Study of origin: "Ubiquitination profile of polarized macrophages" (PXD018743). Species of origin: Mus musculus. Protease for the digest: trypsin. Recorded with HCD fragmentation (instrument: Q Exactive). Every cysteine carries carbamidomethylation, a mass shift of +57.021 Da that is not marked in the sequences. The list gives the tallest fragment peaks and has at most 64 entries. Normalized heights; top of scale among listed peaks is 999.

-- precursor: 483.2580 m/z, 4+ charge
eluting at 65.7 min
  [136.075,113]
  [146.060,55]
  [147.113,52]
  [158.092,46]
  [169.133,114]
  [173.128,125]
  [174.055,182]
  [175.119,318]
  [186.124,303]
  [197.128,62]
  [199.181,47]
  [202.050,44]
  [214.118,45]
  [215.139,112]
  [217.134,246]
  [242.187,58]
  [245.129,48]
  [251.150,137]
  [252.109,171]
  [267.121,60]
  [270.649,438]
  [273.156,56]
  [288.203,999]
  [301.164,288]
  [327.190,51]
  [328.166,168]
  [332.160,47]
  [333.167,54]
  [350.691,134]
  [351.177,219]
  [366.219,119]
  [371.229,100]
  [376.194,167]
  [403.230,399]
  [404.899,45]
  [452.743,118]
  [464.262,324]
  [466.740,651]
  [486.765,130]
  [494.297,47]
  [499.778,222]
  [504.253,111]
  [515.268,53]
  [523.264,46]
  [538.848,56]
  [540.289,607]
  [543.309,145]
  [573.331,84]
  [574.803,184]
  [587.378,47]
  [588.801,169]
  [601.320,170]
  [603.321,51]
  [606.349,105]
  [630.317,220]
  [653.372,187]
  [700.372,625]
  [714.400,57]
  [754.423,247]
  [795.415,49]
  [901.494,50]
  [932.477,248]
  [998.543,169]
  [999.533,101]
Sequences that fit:
* HNVLHLW[+31.9898]PFTIHDLR | probable, 90%
Formula: C90H132N26O22 | Source protein: [F-actin]-monooxygenase MICAL1 (Mical1, Q8VDP3) | Protein positions: 122-136 | Order not fixed by the main ion series: H1-N2
Fragment ions: y1 +R 175.119 | y2 +L 288.203 | y3 +D 403.230 | y4 +H 540.289 | y4 2+ 270.649 | y5 +I 653.372 | y5 2+ 327.190 | y6 +T 754.423 | y7 +F 901.494 | y8 +P 998.543 | y8 2+ 499.778 | b2 +HN 252.109 | b3 +V 351.177 | b4 +L 464.262 | b5 +H 601.320 | b5 2+ 301.164 | b6 +L 714.400 | b7 +W[+31.9898] 932.477 | b7 2+ 466.740 | b8 2+ +P 515.268 | b9 2+ +F 588.801 | y1-NH3 158.092 | y4-NH3 523.264 | b3-H2O 333.167 | b10-H2O 2+ 630.317 | int. NV-CO 186.124 | int. TI-H2O 197.128 | int. NV 214.118 | int. TI 215.139 | int. PF-CO 217.134 | int. PF 245.129 | int. LH 251.150 | int. LW[+31.9898] 332.160